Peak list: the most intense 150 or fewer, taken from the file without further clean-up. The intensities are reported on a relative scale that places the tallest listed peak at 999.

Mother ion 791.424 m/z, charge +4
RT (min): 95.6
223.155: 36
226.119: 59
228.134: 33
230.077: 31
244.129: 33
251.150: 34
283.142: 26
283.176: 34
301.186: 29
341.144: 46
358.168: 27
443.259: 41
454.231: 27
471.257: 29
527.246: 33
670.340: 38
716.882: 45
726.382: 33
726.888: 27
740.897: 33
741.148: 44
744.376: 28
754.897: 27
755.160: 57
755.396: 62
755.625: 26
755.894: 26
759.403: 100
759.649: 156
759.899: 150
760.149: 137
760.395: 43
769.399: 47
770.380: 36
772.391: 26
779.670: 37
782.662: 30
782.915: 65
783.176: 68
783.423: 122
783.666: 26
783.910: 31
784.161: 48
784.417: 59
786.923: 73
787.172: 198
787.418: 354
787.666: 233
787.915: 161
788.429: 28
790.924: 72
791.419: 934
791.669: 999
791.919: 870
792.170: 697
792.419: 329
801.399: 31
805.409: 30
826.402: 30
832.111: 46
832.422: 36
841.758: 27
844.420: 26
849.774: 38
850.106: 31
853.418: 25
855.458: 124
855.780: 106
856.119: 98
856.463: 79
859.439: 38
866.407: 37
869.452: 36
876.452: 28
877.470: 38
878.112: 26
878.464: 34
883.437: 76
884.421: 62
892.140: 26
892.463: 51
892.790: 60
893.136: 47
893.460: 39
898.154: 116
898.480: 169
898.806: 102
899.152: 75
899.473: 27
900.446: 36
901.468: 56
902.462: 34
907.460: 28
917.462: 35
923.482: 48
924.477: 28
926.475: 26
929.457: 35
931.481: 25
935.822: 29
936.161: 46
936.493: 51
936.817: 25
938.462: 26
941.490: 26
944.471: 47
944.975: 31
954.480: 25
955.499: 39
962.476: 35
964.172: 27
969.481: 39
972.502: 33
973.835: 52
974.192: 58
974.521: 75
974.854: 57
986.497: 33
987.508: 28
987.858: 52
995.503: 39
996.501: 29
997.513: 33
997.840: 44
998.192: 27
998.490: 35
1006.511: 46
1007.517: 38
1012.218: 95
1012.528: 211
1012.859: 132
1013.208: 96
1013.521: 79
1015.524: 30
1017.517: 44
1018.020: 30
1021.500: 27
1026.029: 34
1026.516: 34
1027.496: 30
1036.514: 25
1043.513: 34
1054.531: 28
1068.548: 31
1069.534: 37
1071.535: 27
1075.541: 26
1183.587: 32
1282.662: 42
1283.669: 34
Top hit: unknown
Neutral mass: 3161.667 Da

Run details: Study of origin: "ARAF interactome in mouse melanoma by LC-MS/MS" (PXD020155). The sample was sourced from Mus musculus. Sample details: strain: NRAS-mutated mouse melanoma cells; material: cultured melanoma cells; medium: HAM F-12 with 10% fetal bovine serum; extract: anti-ARAF immunoprecipitation, on-bead tryptic digest. Enzyme: trypsin. Instrument used: Q Exactive HF-X. Fragmentation used: HCD.